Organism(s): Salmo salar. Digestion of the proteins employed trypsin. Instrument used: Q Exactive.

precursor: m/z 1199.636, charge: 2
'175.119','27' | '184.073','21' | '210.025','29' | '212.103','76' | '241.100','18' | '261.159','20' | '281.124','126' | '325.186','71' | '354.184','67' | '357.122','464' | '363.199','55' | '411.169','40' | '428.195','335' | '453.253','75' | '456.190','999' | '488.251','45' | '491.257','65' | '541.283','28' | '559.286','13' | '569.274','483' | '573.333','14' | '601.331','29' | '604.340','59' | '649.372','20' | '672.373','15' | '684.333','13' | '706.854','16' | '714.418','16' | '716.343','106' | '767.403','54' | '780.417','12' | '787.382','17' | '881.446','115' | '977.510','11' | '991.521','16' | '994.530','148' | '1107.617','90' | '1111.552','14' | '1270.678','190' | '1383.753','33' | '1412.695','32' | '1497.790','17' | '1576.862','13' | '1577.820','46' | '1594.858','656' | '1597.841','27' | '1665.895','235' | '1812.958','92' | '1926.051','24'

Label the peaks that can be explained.
175.119 [y1 +R] | 363.199 [y3 +ST] | 491.257 [y4 +Q] | 604.340 [y5 +L] | 767.403 [y6 +Y] | 881.446 [y7 +N] | 994.530 [y8 +L] | 1107.617 [y9 +I] | 1270.678 [y10 +Y] | 1383.753 [y11 +I] | 1594.858 [y13 +PN] | 1665.895 [y14 +A] | 1812.958 [y15 +F] | 1926.051 [y16 +L] | 977.510 [y8-NH3] | 1577.820 [y13-NH3] | 357.122 [b3-NH3] | 456.190 [b4-NH3] | 569.274 [b5-NH3] | 716.343 [b6-NH3] | 787.382 [b7-NH3] | 1111.552 [b10-NH3] | 212.103 [int PN] | 261.159 [int LF] | 325.186 [int PNI] | 488.251 [int PNIY] | 601.331 [int PNIYI] | 714.418 [int PNIYIL]

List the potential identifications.
1) QNMVLFAPNIYILNYLQSTR, high

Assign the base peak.
Identity of m/z 456.190: b4-NH3 - the first 4 residues (QNMV), charge 1+ after loss of ammonia.